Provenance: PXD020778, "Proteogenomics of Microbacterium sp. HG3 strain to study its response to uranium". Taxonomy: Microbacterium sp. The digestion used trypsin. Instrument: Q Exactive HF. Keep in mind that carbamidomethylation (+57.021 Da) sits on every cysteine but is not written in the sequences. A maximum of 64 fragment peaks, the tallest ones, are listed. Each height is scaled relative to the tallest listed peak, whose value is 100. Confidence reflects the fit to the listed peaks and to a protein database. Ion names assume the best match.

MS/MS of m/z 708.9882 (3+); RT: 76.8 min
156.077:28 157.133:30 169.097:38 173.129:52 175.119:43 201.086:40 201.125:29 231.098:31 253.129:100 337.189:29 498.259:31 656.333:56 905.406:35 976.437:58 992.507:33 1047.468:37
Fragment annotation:
- 976.437: y8
- 173.129: a2
- 1047.468: y9
- 905.406: y7
- 498.259: y4
- 201.125: b2
Interpretation: LSGMTGTAETEAAEFMSTYK (very likely, 85%)
PTMs: none | Calculated mass: 2123.9391 Da | Explained intensity: 36% | Bonds covered: 5 of 19 | Protein: Protein translocase subunit SecA (secA, A0A4Y3QIV0) | Residues the ladder does not order: L1-S2, G3-E11, E14-M16, S17-K20